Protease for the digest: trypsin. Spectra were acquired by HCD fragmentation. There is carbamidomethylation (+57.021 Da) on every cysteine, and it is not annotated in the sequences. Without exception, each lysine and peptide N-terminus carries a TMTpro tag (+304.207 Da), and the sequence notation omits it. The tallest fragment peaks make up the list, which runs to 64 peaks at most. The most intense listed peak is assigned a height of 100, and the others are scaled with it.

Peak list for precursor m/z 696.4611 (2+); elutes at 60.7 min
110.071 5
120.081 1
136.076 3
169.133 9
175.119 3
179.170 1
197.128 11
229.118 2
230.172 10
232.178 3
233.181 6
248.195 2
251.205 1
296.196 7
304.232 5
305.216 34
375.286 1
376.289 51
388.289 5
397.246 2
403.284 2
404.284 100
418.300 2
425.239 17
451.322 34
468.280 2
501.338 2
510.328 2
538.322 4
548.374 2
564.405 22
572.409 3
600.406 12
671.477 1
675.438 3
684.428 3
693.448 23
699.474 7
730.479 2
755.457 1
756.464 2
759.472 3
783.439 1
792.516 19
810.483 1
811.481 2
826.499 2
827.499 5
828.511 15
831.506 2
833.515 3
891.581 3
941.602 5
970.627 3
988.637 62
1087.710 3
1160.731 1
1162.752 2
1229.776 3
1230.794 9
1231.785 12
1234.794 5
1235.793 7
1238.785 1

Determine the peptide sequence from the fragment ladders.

Precursor record: m/z 696.4611 | charge 2+ | neutral mass 1390.908 Da.

Reading from the C-terminal end, the y series starts at water plus a proton (19.018):
y1 451.322: +432.304 = K(+304.21)
y2 564.405: +113.083 = L/I
y3 693.448: +129.043 = E
y4 792.516: +99.068 = V
y5 891.581: +99.065 = V
y6 988.637: +97.056 = P
Mass difference, last y ion to MH+: 403.28 = V with the terminal +304.21

The b series is read from the N-terminus and starts from a proton (1.007):
b1 404.284: +403.277 = V with the terminal +304.21
b2 501.338: +97.054 = P
b3 600.406: +99.068 = V
b4 699.474: +99.068 = V
b5 828.511: +129.037 = E
b6 941.602: +113.091 = L/I
The gap from the last b ion to the whole peptide (MH+, less water) is 432.30, which corresponds to K(+304.21)

matched_peptide = VPVVEIK; calculated_mass = 1390.904 Da. Caveat: nothing in these steps tells L from I.

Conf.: 99%
Peaks accounted for: 404.284 [b1+], 988.637 [y6+], 376.289 [a1+], 305.216 [intact tag], 451.322 [y1+], 693.448 [y3+], 564.405 [y2+], 792.516 [y4+], 425.239 [int PVVE], 828.511 [b5+], 600.406 [b3+], 197.128 [int PV], 169.133 [int PV-CO], 296.196 [int PVV], 699.474 [b4+], 941.602 [b6+], 538.322 [int PVVEI], 572.409 [a3+], 970.627 [y6-H2O+], 675.438 [y3-H2O+], 891.581 [y5+], 501.338 [b2+], 229.118 [int VE], 671.477 [a4+]